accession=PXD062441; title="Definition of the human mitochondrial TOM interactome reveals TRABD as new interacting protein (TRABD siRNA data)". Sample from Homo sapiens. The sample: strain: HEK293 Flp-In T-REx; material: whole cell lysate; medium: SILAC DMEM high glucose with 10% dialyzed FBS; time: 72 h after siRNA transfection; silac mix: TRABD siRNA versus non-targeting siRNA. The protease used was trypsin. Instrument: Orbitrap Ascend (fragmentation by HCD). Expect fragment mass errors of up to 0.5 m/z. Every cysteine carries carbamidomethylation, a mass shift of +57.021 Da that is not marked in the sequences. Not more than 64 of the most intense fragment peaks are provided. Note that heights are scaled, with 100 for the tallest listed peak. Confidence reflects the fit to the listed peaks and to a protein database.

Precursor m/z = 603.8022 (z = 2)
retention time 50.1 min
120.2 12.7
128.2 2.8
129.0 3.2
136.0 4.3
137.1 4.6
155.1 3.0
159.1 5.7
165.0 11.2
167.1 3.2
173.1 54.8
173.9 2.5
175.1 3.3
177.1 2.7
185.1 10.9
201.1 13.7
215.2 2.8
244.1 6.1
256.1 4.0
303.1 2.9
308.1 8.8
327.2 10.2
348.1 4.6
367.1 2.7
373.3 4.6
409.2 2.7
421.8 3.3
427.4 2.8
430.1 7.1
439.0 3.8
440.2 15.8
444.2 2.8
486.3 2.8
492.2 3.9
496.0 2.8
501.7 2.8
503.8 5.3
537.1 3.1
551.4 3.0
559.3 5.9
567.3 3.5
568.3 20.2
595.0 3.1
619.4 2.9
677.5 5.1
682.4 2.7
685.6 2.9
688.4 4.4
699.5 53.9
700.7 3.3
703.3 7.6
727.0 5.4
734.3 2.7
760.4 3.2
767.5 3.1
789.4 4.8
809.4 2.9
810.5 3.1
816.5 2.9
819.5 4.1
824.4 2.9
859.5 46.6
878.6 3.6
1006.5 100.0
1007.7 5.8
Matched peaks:
  185.1 y1+
  256.1 y2+
  327.2 y3+
  440.2 y4+
  568.3 y5+
  699.5 y6+
  859.5 y7+
  430.1 y7++
  1006.5 y8+
  503.8 y8++
  201.1 b2+
  348.1 b3+
  167.1 y1-H2O+
  682.4 y6-NH3+
  173.1 a2+
  120.2 imm F
  700.7 y6+ M+1
Sequence: TVFCMQLAAR(+10.01)
Probability: 0.99
Modified residues: a heavy SILAC label on R10
Formula: C45[13C]6H85N11[15N]4O14S2
Precursor mass error: -2.2 ppm
Explained intensity: 67%
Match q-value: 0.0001
Measured neutral mass: 1205.590 Da
Order not shown by the fragments: T1-V2